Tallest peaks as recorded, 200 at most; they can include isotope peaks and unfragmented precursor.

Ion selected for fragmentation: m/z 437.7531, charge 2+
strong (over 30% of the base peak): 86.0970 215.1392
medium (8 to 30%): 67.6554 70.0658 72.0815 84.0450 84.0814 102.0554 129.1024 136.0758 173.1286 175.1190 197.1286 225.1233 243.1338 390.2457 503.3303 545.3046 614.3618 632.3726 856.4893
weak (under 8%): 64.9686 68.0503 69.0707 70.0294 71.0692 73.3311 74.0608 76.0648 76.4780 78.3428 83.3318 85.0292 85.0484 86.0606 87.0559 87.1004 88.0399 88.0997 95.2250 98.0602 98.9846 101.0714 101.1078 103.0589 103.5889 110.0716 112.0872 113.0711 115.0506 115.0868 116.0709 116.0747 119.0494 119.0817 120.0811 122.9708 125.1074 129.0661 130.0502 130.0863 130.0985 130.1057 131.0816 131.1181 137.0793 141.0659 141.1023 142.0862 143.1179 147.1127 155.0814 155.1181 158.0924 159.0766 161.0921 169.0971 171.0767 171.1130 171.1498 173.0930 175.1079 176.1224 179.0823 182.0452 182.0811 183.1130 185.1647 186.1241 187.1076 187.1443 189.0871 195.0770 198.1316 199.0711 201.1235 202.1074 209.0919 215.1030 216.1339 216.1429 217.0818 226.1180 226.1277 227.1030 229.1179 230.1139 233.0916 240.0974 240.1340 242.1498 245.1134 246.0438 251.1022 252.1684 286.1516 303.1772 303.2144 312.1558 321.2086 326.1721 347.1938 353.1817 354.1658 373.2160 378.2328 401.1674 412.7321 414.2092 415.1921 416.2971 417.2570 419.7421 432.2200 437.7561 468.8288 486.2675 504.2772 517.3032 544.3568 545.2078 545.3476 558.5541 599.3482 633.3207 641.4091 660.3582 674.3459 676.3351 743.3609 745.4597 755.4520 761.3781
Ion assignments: 175.1190 (y1 +R); 303.2144 (y2 +K); 390.2457 (y3 +S); 503.3303 (y4 +L); 252.1684 (y4 2+); 632.3726 (y5 +E); 745.4597 (y6 +L); 243.1338 (b2 +EL); 158.0924 (y1-NH3); 373.2160 (y3-NH3); 614.3618 (y5-H2O); 225.1233 (b2-H2O); 354.1658 (b3-H2O); 102.0554 (a1); 215.1392 (a2); 437.7561 (p 2+); 173.1286 (int LS-CO); 183.1130 (int LS-H2O); 201.1235 (int LS); 216.1339 (int SK); 84.0450 (imm(E-H2O)); 84.0814 (imm(K-NH3)); 86.0970 (imm(L/I)); 101.1078 (imm(K)); 112.0872 (imm(R-NH3)); 85.0484 (imm(E-H2O) 13C); 87.1004 (imm(L/I) 13C); 103.0589 (a1 13C); 176.1224 (y1 13C); 216.1429 (a2 13C); 226.1277 (b2-H2O 13C)
Peptide matches:
- ELELSKR: 99%
Mods: none
Molecular formula: C37H67N11O13
Intensity explained: 52%
Cleavages seen: 6 of 6
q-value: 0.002
Measured neutral mass: 873.492 Da

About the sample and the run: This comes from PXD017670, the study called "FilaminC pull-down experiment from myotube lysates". Species in the dataset: Homo sapiens and Mus musculus. Recorded for this sample: strain: C2 myotubes; material: myotube lysate pull-down eluate (gel band). Peptides were generated by digestion with trypsin. Mass spectrometer: Q Exactive. Note that fragments of known charge are reported as if singly charged.